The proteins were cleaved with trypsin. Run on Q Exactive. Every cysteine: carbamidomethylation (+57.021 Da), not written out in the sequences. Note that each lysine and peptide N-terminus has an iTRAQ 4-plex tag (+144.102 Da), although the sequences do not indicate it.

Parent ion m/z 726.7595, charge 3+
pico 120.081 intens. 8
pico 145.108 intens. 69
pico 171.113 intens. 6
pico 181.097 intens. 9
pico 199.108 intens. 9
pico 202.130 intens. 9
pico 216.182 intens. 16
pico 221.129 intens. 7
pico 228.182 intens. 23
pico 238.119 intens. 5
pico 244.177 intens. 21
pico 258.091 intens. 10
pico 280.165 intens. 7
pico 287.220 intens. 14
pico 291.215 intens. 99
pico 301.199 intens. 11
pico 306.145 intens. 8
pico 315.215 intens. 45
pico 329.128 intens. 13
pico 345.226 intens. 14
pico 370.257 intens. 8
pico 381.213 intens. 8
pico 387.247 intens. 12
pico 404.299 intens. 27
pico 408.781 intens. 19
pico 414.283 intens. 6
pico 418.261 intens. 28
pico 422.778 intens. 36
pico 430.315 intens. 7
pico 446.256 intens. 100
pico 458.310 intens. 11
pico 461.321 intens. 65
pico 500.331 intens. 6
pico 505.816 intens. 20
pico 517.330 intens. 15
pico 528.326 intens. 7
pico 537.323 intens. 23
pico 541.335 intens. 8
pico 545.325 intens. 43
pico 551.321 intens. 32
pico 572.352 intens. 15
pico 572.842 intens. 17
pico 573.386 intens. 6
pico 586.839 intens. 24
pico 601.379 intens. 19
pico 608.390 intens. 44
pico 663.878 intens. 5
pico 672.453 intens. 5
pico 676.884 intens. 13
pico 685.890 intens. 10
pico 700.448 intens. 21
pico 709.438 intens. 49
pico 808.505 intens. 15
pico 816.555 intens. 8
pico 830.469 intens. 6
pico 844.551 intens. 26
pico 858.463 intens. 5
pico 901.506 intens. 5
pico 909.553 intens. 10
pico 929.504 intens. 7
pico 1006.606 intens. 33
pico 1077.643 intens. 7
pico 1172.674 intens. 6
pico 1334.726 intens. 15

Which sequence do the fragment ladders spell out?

The precursor at m/z 726.7595, charge 3+, has a neutral mass of 2177.257 Da.

Take water plus a proton (19.018) as the start and read the y series from the C-terminus:
y1 291.215: +272.197 = K(+144.10)
y2 404.299: +113.084 = L/I
y3 461.321: +57.022 = G
y4 608.390: +147.069 = F
y5 709.438: +101.048 = T
y6 808.505: +99.067 = V
y7 909.553: +101.048 = T
y8 1006.606: +97.053 = P
y9 1077.643: +71.037 = A
y11 1334.726: +257.083 = a gap that could be C(+57.02) + P, or E + Q
Step from the final y ion to the whole peptide (MH+): 843.54 = an unresolved gap

Here is the b series, read from the N-terminus and starting from a proton (1.007):
b1 244.177: +243.170 = V with the terminal +144.10
b2 345.226: +101.049 = T
b3 458.310: +113.084 = L/I
b4 572.352: +114.042 = N
b5 844.551: +272.199 = K(+144.10)
b(n) 1172.674: +328.123 = an unresolved gap

That gives VTLNK[gap 257.083]APTVTFGLK; these steps do not settle the rest. Mass does not tell L from I, so L stands for either.

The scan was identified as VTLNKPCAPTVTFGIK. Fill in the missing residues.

257.083 Da is PC(+57.02), whose residues add up to 257.083.
Its calculated mass is 2177.261 Da, and the precursor gives 2177.257.

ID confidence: 99%
Matched peaks:
291.215	y(1)
404.299	y(2)
461.321	y(3)
608.390	y(4)
709.438	y(5)
808.505	y(6)
909.553	y(7)
1006.606	y(8)
1077.643	y(9)
1334.726	y(11)
244.177	b(1)
345.226	b(2)
458.310	b(3)
572.352	b(4)
844.551	b(5)
422.778	b(5)^2
551.321	b(7)^2
1172.674	b(8)
586.839	b(8)^2
685.890	b(10)^2
676.884	b(10)-H2O^2
216.182	a(1)
430.315	a(3)
816.555	a(5)
171.113	internal GI
181.097	internal PT-H2O
199.108	internal PT
258.091	internal PC
306.145	internal TFG
329.128	internal PCA
370.257	internal KP
387.247	internal NK
500.331	internal LNK
601.379	internal TLNK
120.081	imm. F
145.108	intact tag